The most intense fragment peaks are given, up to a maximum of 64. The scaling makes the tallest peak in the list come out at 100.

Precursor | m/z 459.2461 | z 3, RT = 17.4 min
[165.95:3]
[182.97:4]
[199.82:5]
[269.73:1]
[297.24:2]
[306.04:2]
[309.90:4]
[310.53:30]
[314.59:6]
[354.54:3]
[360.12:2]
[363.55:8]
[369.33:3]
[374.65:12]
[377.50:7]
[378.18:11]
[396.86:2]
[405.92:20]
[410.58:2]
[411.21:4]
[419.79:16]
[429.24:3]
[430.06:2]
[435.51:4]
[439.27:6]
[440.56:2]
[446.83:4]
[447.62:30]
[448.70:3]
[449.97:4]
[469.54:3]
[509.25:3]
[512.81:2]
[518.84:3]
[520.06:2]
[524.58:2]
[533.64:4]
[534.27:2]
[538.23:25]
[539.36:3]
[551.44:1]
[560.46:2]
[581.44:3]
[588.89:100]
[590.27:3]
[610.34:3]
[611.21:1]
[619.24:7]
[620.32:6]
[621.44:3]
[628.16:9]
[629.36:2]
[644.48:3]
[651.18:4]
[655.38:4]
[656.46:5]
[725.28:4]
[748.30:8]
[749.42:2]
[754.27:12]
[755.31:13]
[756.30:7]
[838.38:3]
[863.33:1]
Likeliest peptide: AQGQKDPLVEYK - secure
Mods: none | Monoisotopic mass: 1374.7143 Da | Matched intensity: 44% | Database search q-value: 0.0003 | Protein's organism: Akkermansia muciniphila | Residues whose order the peaks leave open: A1-Q2, G3-K5, V9-E10, Y11-K12
Peak assignments: 538.23: y4; 651.18: y5; 748.30: y6; 374.65: y6²⁺; 863.33: y7; 588.89: y10²⁺; 628.16: b6; 314.59: b6²⁺; 725.28: b7; 838.38: b8; 419.79: b8²⁺; 533.64: b10²⁺; 182.97: b2-NH3; 539.36: y4 13C; 629.36: b6 13C; 749.42: y6 13C

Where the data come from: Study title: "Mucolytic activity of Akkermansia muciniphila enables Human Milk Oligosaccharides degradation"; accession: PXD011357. The sample was sourced from Akkermansia muciniphila ATCC BAA-835. The peptides come from proteins digested with trypsin. MS2 spectra: CID, acquired on LTQ Orbitrap. MS2 resolution: low (0.5 m/z tolerance).